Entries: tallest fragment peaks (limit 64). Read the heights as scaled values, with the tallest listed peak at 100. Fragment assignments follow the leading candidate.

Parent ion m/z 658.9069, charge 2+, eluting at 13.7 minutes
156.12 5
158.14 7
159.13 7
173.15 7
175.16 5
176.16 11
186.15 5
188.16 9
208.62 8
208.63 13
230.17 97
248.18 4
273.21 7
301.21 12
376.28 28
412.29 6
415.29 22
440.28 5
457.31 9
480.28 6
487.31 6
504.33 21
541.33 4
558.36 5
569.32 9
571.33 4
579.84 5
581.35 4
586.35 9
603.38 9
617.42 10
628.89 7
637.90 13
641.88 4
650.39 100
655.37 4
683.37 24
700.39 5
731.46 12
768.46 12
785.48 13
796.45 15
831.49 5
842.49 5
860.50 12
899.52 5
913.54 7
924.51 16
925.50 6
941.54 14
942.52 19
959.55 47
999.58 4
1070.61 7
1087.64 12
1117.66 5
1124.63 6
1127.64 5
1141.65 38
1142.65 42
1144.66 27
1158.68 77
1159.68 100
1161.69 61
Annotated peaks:
376.28,y1
504.33,y2
617.42,y3
731.46,y4
860.50,y5
301.21,b1
457.31,b2
586.35,b3
700.39,b4
941.54,b6
487.31,y2-NH3
842.49,y5-H2O
999.58,y6-NH3
440.28,b2-NH3
569.32,b3-NH3
683.37,b4-NH3
796.45,b5-NH3
924.51,b6-NH3
273.21,a1
558.36,a3
913.54,a6
650.39,p-NH3²⁺
230.17,cleaved tag
Call: (tmt)-ARENIQK(tmt)
Confidence in the match: 0.99
Molecular formula: C51[13C]8H103N15[15N]2O16; Theoretical neutral mass: 1315.7978 Da; Precursor error: +1.1 ppm; Matched intensity: 40%; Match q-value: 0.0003; Taxon: Homo sapiens; Measured neutral mass: 1315.799 Da

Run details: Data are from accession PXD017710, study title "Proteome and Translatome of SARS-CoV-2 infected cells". Organism of origin: Homo sapiens. Human cells were infected with SARS-CoV-2 and their proteome and translatome were profiled at 2, 6, 10 and 24 hours after infection. Samples were multiplexed with TMT labelling, with a bridge channel of control sample, and the pooled multiplex was fractionated by high-pH reversed-phase chromatography. Sample conditions: run type: fraction series; material: cells; fraction: 4. Proteolysis was carried out with trypsin. Instrument = Q Exactive HF; fragmentation = HCD.